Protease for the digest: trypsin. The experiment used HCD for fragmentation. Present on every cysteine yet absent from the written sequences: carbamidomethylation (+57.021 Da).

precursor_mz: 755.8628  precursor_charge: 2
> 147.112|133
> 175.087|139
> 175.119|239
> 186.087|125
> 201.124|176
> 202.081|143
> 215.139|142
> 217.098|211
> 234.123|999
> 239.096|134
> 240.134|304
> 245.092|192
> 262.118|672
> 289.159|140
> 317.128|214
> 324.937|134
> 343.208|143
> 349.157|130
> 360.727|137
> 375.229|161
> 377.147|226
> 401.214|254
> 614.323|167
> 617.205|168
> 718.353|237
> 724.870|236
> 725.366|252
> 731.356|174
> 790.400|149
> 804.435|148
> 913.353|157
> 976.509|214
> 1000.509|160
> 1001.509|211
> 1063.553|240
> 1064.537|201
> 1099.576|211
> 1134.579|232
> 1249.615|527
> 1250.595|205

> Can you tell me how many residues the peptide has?
Residue count: 14.

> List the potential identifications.
NFDASATGLQMVEK - 99%

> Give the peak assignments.
* 147.112 = y1
* 234.123 = a2
* 245.092 = b2-NH3
* 262.118 = b2
* 349.157 = a3
* 375.229 = y3
* 377.147 = b3
* 804.435 = y7
* 976.509 = y9
* 1063.553 = y10
* 1134.579 = y11
* 1249.615 = y12

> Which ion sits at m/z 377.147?
For m/z 377.147, the assignment is b3: the first 3 residues (NFD), charge 1+.

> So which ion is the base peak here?
Peak at m/z 234.123, assigned a2: the first 2 residues (NF), charge 1+, minus CO.

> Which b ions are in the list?
b2 and b3.

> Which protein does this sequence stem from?
NADH dehydrogenase I chain M (nuoM, Q6MGN7, Bdellovibrio bacteriovorus), residues 47 to 60.